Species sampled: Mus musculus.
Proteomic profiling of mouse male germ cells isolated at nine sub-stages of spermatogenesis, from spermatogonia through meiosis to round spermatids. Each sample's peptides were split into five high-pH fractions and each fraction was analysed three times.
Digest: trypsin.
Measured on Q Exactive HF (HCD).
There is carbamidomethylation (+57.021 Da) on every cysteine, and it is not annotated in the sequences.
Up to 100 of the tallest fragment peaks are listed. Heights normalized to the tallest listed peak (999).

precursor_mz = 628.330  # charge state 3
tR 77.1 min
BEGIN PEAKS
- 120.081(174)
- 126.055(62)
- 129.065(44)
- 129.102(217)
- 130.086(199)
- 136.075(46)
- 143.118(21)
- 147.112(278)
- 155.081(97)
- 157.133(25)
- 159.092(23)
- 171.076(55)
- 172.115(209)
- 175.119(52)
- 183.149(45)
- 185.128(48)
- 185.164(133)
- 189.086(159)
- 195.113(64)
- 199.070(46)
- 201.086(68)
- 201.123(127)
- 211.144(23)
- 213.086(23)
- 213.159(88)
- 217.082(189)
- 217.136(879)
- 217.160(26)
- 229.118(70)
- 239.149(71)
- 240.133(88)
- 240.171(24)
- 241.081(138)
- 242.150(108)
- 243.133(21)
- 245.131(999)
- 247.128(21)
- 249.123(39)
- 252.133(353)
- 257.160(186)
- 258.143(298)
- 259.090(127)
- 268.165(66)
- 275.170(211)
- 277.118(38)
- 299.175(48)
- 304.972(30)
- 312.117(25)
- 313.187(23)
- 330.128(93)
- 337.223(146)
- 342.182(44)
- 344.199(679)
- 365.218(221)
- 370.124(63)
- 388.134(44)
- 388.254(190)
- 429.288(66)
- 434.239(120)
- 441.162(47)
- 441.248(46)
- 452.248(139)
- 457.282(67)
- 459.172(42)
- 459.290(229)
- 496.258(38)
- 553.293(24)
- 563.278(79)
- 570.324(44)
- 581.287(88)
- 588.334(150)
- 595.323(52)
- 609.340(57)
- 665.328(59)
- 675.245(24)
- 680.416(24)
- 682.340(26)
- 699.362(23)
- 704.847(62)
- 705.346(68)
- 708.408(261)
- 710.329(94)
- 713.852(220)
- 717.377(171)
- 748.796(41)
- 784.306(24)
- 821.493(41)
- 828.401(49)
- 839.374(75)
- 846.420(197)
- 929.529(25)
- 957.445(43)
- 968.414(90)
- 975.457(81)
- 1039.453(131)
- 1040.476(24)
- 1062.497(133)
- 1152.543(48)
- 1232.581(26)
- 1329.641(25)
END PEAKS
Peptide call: MLVIPPGLSEEEEALQK, 99%
Mods: none | Elemental formula: C83H139N19O28S | Calculated mass: 1881.9758 Da | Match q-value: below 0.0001 | From protein: Negative elongation factor E (Nelfe, P19426) | Protein's organism: Mus musculus | Stretches of unproven order: M1-L2, P6-G7
Ion assignments: 147.112 y_1 | 275.170 y_2 | 388.254 y_3 | 459.290 y_4 | 588.334 y_5 | 717.377 y_6 | 846.420 y_7 | 975.457 y_8 | 1062.497 y_9 | 1329.641 y_12 | 665.328 y_12(2+) | 713.852 y_13(2+) | 245.131 b_2 | 344.199 b_3 | 457.282 b_4 | 708.408 b_7 | 821.493 b_8 | 129.102 y_1-18 | 130.086 y_1-17 | 257.160 y_2-18 | 258.143 y_2-17 | 570.324 y_5-18 | 699.362 y_6-18 | 828.401 y_7-18 | 957.445 y_8-18 | 704.847 y_13-18(2+) | 705.346 y_13-17(2+) | 217.136 a_2 | 429.288 a_4 | 680.416 a_7 | 155.081 int(PG) | 157.133 int(AL-28) | 183.149 int(IP-28) | 185.128 int(AL) | 185.164 int(LV-28) | 189.086 int(SE-28) | 195.113 int(PP) | 199.070 int(SE-18) | 201.086 int(EA) | 201.123 int(LS) | 211.144 int(IP) | 213.159 int(LV) | 217.082 int(SE) | 241.081 int(EE-18) | 242.150 int(LQ) | 252.133 int(PPG) | 259.090 int(EE) | 268.165 int(PGL) | 312.117 int(EEA-18) | 313.187 int(ALQ) | 330.128 int(EEA) | 365.218 int(IPPG) | 370.124 int(EEE-18) | 388.134 int(EEE) | 452.248 int(PPGLS) | 459.172 int(EEEA) | 581.287 int(PPGLSE)